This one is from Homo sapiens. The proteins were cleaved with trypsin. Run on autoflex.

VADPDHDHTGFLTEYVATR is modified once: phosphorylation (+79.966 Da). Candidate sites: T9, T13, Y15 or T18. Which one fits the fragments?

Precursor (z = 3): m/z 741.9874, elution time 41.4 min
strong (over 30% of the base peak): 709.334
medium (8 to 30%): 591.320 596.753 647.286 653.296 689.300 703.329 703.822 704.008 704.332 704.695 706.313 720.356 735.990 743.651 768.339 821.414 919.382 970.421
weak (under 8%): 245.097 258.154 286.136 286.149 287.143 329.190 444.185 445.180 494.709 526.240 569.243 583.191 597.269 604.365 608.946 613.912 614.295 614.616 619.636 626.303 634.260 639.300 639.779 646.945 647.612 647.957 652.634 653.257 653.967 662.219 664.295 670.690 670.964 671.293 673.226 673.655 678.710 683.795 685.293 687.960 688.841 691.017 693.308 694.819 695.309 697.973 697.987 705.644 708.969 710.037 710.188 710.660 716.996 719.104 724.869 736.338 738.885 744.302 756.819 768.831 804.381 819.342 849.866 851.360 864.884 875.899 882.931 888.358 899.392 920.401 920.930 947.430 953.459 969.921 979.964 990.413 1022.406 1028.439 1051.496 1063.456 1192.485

The answer is T18, corresponding to VADPDHDHTGFLTEYVAT(ph)R. T18 fits y4 at 526.240, b15++ at 849.866 and b16++ at 899.392; the alternative, Y15, fails to. Take y5 at 689.300, b13++ at 703.822 and b14++ at 768.339: this evidence fits T18 and not T13. The fragment evidence, b12++ at 653.296, y5 at 689.300 and y7 at 919.382, agrees with T18 but not with T9.

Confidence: 0.99
Assigned peaks: 526.240 (y4) | 689.300 (y5) | 919.382 (y7) | 969.921 (y16++) | 646.945 (y16+++) | 685.293 (y17+++) | 708.969 (y18+++) | 286.136 (b3) | 444.185 (b8++) | 494.709 (b9++) | 1192.485 (b11) | 596.753 (b11++) | 653.296 (b12++) | 703.822 (b13++) | 768.339 (b14++) | 849.866 (b15++) | 899.392 (b16++) | 258.154 (y2-H3PO4) | 329.190 (y3-H3PO4) | 591.320 (y5-H3PO4) | 671.293 (y5-H2O) | 720.356 (y6-H3PO4) | 821.414 (y7-H3PO4) | 688.841 (y12-H3PO4++) | 920.930 (y16-H3PO4++) | 694.819 (b13-H2O++) | 709.334 (p-H3PO4+++) | 735.990 (p-H2O+++) | 970.421 (y16++ isotope)